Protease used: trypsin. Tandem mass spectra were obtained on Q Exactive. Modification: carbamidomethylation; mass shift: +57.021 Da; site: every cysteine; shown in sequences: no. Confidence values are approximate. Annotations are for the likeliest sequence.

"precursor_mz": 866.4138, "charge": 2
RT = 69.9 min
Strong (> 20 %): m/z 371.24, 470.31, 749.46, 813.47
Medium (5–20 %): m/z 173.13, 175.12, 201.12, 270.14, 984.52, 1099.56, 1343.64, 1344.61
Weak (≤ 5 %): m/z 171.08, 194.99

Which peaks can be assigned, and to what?
y1 = 175.12 | y3 = 371.24 | y4 = 470.31 | y7 = 813.47 | y9 = 984.52 | y10 = 1099.56 | y12 = 1343.64 | b2 = 201.12 | y7-CH4SO = 749.46 | b3-H2O = 270.14 | a2 = 173.13

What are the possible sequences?
* VTSTDEDGNPM(ox)VVPVR (99%)

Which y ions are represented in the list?
y1, y3, y4, y7, y9, y10 and y12.

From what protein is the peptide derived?
Acetyl-coa carboxylase (ACC, B5YMF5, Thalassiosira pseudonana), residues 1316 to 1331.